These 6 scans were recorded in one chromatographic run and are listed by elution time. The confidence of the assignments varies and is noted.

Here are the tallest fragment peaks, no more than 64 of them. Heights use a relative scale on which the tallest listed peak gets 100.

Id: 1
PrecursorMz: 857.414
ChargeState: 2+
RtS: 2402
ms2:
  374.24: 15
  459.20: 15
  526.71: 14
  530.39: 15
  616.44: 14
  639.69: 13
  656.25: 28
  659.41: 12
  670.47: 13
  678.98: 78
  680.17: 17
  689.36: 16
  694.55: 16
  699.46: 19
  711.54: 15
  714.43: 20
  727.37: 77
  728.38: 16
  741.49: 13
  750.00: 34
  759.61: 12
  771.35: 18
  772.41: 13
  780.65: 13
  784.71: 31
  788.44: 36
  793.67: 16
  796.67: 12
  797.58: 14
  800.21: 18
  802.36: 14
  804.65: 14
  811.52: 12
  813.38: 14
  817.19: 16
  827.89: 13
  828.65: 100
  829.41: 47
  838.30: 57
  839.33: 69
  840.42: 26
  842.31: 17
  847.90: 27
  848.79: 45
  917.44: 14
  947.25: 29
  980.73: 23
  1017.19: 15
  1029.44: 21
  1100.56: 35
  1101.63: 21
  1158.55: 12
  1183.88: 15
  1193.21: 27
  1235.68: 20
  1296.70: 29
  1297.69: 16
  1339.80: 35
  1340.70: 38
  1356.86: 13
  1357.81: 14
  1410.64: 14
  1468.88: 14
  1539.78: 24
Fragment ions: 374.24 y3 +QAR, 530.39 y4 +R, 659.41 y5 +E, 788.44 y6 +E, 917.44 y7 +E, 1356.86 y12, 678.98 y12(2+), 714.43 y13(2+) +A, 750.00 y14(2+) +A, 793.67 y15(2+) +S, 797.58 b9, 1340.70 b13, 1468.88 b14 +Q, 1539.78 b15 +A, 771.35 y6-17, 1029.44 y8-17, 1410.64 y13-17, 848.79 p-18(2+), 1357.81 y12 13C
Candidates, best first:
1. [Carbamidomethyl]-ASAAPAAAEEEERQAR | 85%
2. something unlisted | 15%

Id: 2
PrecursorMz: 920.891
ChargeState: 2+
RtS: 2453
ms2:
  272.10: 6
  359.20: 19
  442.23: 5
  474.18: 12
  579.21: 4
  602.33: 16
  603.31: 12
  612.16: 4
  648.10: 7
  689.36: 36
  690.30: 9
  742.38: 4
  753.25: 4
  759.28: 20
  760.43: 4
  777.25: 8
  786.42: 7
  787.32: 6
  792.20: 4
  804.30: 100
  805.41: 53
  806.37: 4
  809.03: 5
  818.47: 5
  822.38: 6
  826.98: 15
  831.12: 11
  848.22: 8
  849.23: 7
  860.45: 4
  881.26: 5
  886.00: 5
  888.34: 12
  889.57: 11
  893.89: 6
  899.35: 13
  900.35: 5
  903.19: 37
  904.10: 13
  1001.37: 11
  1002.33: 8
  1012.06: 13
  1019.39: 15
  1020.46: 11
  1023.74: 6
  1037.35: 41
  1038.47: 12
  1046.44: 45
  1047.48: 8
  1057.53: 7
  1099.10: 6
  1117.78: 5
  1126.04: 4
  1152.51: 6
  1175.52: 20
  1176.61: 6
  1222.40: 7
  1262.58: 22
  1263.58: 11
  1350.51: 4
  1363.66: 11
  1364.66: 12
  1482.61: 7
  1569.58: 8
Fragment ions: 272.10 y2 +PR, 359.20 y3 +S, 474.18 y4 +D, 602.33 y5 +Q, 689.36 y6 +S, 804.30 y7 +N[Deamidated], 1046.44 y9 +EL, 1175.52 y10 +E, 1262.58 y11 +S, 1363.66 y12 +T, 826.98 y15(2+) +SSD, 579.21 b6, 1037.35 b10, 1152.51 b11 +N[Deamidated], 1482.61 b14 +SQD, 1569.58 b15 +S, 786.42 y7-18, 899.35 y8-18, 648.10 b7-18, 777.25 b8-18, 1019.39 b10-18, 1222.40 b12-17, 1350.51 b13-17, 690.30 y6 13C, 805.41 y7 13C, 1020.46 b10-18 13C, 1038.47 b10 13C, 1047.48 y9 13C, 1176.61 y10 13C, 1263.58 y11 13C
Candidates, best first:
1. STSSDTSEELN[Deamidated]SQDSPR | 98%

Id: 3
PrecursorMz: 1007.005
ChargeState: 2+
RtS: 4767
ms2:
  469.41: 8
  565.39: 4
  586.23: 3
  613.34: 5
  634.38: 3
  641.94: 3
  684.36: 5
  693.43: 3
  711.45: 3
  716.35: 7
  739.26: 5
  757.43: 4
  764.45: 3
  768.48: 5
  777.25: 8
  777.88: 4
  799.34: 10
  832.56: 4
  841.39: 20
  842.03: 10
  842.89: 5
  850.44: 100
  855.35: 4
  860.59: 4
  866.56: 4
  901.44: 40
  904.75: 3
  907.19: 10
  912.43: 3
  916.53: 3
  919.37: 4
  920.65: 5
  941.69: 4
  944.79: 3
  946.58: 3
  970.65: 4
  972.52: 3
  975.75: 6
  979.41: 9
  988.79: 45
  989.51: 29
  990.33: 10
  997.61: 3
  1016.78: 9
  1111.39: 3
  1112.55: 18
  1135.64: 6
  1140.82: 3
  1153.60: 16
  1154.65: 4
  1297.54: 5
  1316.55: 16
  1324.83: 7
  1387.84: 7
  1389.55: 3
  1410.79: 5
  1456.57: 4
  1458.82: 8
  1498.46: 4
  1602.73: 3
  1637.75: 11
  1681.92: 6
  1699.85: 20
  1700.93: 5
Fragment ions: 716.35 y6, 901.44 y8 +GQ, 1016.78 y9 +N[Deamidated], 1153.60 y10 +H, 1316.55 y11 +Y, 1387.84 y12 +A, 1458.82 y13 +A, 1602.73 y15 +GS, 1699.85 y16 +P, 850.44 y16(2+), 907.19 y17(2+) +I, 860.59 b9, 997.61 b10 +H, 1112.55 b11 +N[Deamidated], 1297.54 b13 +GQ, 1410.79 b14 +I, 1637.75 b16 +QV, 586.23 y5-17, 1135.64 y10-18, 1681.92 y16-18, 841.39 y16-18(2+), 979.41 b10-18, 832.56 a9, 1154.65 y10 13C, 1700.93 y16 13C
Candidates, best first:
1. SIIPGSAAYHN[Deamidated]GQIQVNDK | 99%

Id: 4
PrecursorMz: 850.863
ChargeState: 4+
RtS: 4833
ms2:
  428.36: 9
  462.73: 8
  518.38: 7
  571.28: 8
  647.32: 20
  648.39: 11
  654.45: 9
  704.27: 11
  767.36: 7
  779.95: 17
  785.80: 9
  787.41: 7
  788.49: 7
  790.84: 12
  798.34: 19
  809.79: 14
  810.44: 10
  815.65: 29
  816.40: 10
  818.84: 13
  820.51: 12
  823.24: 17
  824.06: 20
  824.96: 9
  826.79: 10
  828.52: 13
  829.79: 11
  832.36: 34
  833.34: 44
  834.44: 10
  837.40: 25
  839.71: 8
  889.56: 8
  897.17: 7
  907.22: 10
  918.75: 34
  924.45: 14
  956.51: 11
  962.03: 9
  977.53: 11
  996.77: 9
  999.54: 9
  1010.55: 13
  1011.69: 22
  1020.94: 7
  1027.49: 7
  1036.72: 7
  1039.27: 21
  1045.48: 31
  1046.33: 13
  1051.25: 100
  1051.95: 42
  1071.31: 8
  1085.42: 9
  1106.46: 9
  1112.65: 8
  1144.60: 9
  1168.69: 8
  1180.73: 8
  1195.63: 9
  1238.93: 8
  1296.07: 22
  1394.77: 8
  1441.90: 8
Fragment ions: 518.38 y4, 647.32 y5 +E, 810.44 y6 +Y, 924.45 y7 +N, 462.73 y7(2+), 1011.69 y8 +S, 1112.65 y9 +T, 824.06 y13(2+), 977.53 y16(2+) +GHL, 1144.60 b19(2+), 1238.93 b21(2+) +TS, 918.75 b23(3+) +NY, 1441.90 b24(2+) +E, 833.34 a7, 648.39 y5 13C
Candidates, best first:
1. TFYSC[Carbamidomethyl]TTEGRQDGHLWC[Carbamidomethyl]STTSNYEQDQK as its M+1 isotope | 80%
2. TFYSC[Carbamidomethyl]TTEGRQ[Deamidated]DGHLWC[Carbamidomethyl]STTSNYEQDQK | 5%

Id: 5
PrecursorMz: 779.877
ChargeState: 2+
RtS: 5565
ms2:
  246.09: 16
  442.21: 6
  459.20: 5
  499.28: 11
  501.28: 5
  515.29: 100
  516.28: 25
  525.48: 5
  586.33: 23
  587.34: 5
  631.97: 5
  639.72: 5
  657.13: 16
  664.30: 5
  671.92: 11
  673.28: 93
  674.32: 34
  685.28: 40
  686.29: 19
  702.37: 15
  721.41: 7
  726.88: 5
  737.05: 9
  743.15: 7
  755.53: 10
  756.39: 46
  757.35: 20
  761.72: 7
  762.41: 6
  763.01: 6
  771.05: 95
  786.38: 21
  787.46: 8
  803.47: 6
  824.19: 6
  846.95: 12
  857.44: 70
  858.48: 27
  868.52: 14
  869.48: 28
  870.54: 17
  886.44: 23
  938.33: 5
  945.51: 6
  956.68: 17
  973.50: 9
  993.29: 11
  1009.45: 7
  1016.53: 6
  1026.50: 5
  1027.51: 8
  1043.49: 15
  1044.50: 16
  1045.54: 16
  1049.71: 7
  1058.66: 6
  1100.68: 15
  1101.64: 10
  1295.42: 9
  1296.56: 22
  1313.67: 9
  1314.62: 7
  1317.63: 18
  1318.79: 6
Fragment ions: 246.09 y2 +AR, 515.29 y5 +PGN[Deamidated], 586.33 y6 +A, 673.28 y7 +S, 786.38 y8 +I, 857.44 y9 +A, 1043.49 y10 +W, 1100.68 y11 +G, 1317.63 y13 +GC[Carbamidomethyl], 459.20 b4, 516.28 b5 +G, 702.37 b6 +W, 886.44 b8 +AI, 973.50 b9 +S, 1044.50 b10 +A, 1313.67 b13 +PGN[Deamidated], 442.21 b4-17, 499.28 b5-17, 685.28 b6-17, 756.39 b7-17, 868.52 b8-18, 869.48 b8-17, 1027.51 b10-17, 1296.56 b13-17, 945.51 a9, 1016.53 a10, 771.05 p-18(2+), 587.34 y6 13C, 674.32 y7 13C, 686.29 b6-17 13C, 757.35 b7-17 13C, 787.46 y8 13C, 858.48 y9 13C, 870.54 b8-17 13C, 1101.64 y11 13C, 1314.62 b13 13C, 1318.79 y13 13C
Candidates, best first:
1. QLGC[Carbamidomethyl]GWAISAPGN[Deamidated]AR | 99%

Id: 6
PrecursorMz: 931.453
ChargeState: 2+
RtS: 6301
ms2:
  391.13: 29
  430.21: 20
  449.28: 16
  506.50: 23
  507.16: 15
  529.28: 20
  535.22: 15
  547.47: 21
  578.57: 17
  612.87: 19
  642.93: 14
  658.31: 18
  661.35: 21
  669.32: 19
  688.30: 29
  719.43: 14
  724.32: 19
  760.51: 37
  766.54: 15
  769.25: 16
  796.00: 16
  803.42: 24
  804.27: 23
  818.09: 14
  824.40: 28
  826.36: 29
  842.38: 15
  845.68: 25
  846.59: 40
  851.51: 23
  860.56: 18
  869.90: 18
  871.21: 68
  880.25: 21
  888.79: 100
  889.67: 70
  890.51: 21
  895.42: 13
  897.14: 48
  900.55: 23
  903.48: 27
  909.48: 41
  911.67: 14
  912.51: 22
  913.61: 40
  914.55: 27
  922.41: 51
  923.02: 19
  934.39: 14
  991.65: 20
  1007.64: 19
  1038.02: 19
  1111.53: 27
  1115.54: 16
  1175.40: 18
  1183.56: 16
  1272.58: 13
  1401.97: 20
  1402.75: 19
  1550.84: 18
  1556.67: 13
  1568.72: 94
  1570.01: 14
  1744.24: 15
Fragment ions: 661.35 y7, 824.40 y8 +Y, 911.67 y9 +S, 1111.53 y11 +AE, 1568.72 y15, 1272.58 b11, 934.39 b8-17, 1183.56 b10-18, 922.41 p-18(2+)
Candidates, best first:
1. [Carbamidomethyl]-HVSIQEAESYAESVGAK | 25%
2. H[Carbamidomethyl]VSIQEAESYAESVGAK | 10%
3. something unlisted | 65%

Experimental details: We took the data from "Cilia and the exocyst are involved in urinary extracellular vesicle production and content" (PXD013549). organism=Canis lupus familiaris. Recorded for this sample: strain: MDCK; material: extracellular vesicles from conditioned medium; medium: MEM with 5% exosome-depleted FBS; extract: ultracentrifugation pellet, tryptic digest. Digestion of the proteins employed trypsin. For these measurements the instrument was LTQ Orbitrap Elite. Fragment m/z values are accurate only to about 0.5.